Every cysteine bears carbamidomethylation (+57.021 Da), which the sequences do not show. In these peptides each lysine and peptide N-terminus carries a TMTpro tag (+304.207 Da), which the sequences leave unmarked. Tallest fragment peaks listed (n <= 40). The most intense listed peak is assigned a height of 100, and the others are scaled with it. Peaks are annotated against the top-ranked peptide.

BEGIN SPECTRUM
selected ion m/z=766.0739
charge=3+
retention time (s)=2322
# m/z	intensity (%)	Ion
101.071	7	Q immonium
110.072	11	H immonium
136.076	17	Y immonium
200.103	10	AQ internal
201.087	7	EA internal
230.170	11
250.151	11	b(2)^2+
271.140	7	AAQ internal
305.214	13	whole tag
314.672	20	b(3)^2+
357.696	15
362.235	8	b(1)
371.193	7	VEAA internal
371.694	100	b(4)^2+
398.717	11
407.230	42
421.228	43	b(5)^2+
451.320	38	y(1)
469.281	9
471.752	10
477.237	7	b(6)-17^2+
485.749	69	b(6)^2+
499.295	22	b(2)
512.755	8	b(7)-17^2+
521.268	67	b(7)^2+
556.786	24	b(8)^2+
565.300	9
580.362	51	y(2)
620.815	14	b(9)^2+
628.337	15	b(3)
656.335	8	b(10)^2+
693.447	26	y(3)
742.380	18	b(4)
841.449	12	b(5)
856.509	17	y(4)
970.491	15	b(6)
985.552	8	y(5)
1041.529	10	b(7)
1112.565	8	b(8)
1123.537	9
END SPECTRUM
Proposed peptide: GHENVEAAQAEYIEK
P(correct): 0.99
Formula: C88[13C]14H160N22[15N]4O33
Theoretical neutral mass: 2295.1992 Da
Precursor mass error: +0.3 ppm
Bond coverage: 14 of 14
Source protein: Propionyl-CoA carboxylase beta chain, mitochondrial (PCCB, P05166)
Taxon: Homo sapiens
Measured neutral mass: 2295.200 Da
Order taken from the database: none

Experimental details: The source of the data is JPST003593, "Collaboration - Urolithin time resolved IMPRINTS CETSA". Sample organism: Homo sapiens. Time-resolved IMPRINTS-CETSA was used to profile changes in protein thermal stability and abundance in HEK293 cells treated with urolithin. Cells from three biological replicates treated with DMSO or urolithin for 30 min, 2 h, 6 h and 12 h were heated and multiplexed with TMT16 labels, and each multiplex was fractionated before LC-MS. Sample conditions: strain: HEK293; material: cells; fraction: 2. Cleavage enzyme: trypsin. Data were collected with HCD fragmentation on Q Exactive.